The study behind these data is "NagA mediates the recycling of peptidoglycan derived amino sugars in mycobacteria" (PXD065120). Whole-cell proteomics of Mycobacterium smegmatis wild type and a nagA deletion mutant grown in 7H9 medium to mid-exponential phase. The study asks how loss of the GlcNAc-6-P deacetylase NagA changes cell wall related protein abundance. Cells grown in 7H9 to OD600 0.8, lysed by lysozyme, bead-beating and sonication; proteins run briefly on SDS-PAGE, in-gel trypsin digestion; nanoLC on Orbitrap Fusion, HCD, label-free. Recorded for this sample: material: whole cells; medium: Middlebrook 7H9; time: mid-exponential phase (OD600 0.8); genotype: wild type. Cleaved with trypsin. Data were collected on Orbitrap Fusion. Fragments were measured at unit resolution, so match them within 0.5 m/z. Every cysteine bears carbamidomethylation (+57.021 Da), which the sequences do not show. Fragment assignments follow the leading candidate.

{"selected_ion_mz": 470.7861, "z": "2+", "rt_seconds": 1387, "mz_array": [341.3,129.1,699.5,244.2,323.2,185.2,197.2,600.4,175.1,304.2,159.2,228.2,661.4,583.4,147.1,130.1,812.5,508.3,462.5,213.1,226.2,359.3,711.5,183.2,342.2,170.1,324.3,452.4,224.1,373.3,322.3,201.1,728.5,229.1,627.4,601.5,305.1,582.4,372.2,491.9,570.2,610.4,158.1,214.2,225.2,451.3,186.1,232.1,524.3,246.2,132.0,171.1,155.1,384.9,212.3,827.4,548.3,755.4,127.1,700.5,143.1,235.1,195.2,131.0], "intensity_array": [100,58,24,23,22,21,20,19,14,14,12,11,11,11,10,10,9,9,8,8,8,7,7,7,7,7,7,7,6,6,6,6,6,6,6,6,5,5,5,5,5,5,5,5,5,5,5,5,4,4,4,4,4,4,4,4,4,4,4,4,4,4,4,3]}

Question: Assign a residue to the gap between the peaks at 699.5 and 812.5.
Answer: The distance between the peaks is 113.0, which fits the residue mass of leucine or isoleucine (L/I), 113.1.

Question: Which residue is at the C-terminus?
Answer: Lysine, i.e. K.

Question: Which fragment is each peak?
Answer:
147.1,y1 +K
244.2,y2 +P
699.5,y6
812.5,y7 +I
129.1,y1-H2O
226.2,y2-H2O
451.3,b4-H2O
452.4,b4-NH3
323.2,y3-H2O or b3-H2O
341.3,y3 or b3
583.4,b5-NH3 or y5-NH3
600.4,y5 or b5
700.5,y6+i

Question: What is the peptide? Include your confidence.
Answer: KIVQMPPK (near certain)

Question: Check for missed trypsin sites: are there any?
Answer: 1, located after K1.

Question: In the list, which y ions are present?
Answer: y1, y2, y6 and y7.

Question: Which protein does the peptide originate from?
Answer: Propionyl-CoA carboxylase beta chain (MSMEG_1813, A0QTE7), residues 528 to 535.